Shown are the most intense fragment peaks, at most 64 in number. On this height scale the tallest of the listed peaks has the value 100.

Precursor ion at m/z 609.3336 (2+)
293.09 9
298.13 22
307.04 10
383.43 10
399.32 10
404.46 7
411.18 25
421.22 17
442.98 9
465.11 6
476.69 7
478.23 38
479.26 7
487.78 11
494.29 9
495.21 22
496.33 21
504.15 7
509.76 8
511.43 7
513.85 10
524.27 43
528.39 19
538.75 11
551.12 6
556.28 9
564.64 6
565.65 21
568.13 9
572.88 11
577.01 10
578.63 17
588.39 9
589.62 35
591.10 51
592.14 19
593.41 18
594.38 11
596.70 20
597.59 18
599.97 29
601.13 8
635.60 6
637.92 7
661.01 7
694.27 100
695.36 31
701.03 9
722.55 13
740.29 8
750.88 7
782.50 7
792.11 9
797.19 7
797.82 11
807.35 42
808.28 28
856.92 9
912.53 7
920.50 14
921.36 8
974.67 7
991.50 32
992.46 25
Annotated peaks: y2+ +C[Carbamidomethyl]K (307.04) | y3+ +N (421.22) | y4+ +G (478.23) | y6+ +SE (694.27) | y7+ +L (807.35) | y8+ +L (920.50) | y9+ +A (991.50) | b3+ +LLA (298.13) | b4+ +L (411.18) | b5+ +L (524.27) | b6-H2O+ (593.41) | y4+ 13C (479.26) | y6+ 13C (695.36) | y7+ 13C (808.28) | y8+ 13C (921.36) | y9+ 13C (992.46)
Assignment: LLALLSEGNC[Carbamidomethyl]K
Probability: 99%
Alternative assignments: none
Modified residues: carbamidomethylation on C10; Chemical formula: C52H92N14O17S; Error: +3.4 ppm; Matched intensity: 44%; Backbone bonds with an ion: 7 of 10; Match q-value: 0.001; Source protein: CCR4-NOT transcription complex subunit 11 (Tb08.26N11.430, Q581Y6); Position in protein: 14-24; Observed mass: 1216.653 Da

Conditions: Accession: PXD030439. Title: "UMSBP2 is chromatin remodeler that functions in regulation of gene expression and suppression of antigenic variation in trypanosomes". Source species: Trypanosoma brucei. Sample conditions: material: cell lysate; treatment: affinity pull-down with TbUMSBP2 bait; extract: high-salt eluate, SDS-PAGE gel band, tryptic digest. Protein cleavage by trypsin. Spectra were recorded on LTQ Orbitrap using CID fragmentation. Fragments were measured at unit resolution, so match them within 0.5 m/z.